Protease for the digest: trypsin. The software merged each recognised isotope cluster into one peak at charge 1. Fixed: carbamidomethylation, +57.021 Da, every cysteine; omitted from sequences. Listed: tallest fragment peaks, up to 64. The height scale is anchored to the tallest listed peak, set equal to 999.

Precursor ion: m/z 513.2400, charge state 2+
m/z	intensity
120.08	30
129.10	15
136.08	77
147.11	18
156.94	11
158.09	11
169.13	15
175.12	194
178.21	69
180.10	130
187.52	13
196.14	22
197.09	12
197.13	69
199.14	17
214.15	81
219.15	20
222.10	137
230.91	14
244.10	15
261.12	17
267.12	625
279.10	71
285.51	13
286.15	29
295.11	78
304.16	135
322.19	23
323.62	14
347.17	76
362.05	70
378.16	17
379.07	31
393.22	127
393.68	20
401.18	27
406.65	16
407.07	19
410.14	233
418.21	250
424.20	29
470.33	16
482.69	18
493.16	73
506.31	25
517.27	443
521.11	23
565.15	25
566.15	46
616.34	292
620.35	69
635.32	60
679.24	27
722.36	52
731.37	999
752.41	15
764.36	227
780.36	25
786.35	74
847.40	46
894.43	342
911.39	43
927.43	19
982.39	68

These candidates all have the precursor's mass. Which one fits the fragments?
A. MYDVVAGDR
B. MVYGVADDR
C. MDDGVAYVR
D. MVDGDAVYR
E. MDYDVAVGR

(A)

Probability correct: 99%
Annotated peaks: imm. Y = 136.08, y1-NH3 = 158.09, y1 = 175.12, VV internal = 199.14, a2 = 267.12, YD internal = 279.10, b2 = 295.11, y3 = 347.17, YDV internal = 378.16, y4-NH3 = 401.18, b3 = 410.14, y4 = 418.21, y5 = 517.27, y6 = 616.34, y7 = 731.37, y8 = 894.43